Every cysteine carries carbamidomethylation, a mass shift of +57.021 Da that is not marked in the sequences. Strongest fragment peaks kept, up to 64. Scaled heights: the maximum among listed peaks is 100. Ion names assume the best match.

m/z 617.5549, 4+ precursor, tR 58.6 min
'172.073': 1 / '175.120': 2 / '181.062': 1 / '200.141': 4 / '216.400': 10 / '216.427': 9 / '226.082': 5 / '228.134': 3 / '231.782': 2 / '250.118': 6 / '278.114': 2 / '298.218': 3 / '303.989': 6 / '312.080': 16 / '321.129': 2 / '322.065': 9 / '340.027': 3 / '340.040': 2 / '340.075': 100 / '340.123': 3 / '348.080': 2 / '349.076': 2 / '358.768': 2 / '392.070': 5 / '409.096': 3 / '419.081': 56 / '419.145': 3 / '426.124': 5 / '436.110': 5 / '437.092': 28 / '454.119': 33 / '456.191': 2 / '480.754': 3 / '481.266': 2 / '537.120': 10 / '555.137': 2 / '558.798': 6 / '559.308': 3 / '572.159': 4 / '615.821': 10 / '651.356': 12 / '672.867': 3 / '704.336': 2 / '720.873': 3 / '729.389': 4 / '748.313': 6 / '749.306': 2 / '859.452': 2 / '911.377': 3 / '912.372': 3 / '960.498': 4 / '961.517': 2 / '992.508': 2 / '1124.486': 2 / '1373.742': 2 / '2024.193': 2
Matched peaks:
ion	m/z
y1 +R	175.12
y5	651.36
y7 +AH	859.45
y8 +T	960.50
y8^2+	480.75
y10^2+ +GV	558.80
y11^2+ +N	615.82
y13^2+ +NI	729.39
b6	748.31
b7 +Y	911.38
b7^2+	456.19
b9 +VN	1124.49
y13-NH3^2+	720.87
Sequences that fit:
1. KVDMCNYVNINGVTAHPHIER - 0.90
Calculated mass: 2466.1896 Da | Precursor error: +0.3 ppm | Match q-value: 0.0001 | Protein: Retinoid isomerohydrolase (rpe65a, Q6PBW5) | Neutral mass: 2466.190 Da | Order taken from the database: K1-N6, G12-V13, A15-H16, P17-E20

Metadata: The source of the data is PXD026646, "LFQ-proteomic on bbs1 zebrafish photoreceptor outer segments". Species of origin: Danio rerio. Recorded for this sample: material: photoreceptor outer segments (retina); genotype: bbs1 knockout; time: adult, 5 months; extract: sucrose gradient enriched outer segments. Proteins were cut into peptides with trypsin. Instrument: Q Exactive HF (fragmentation by HCD).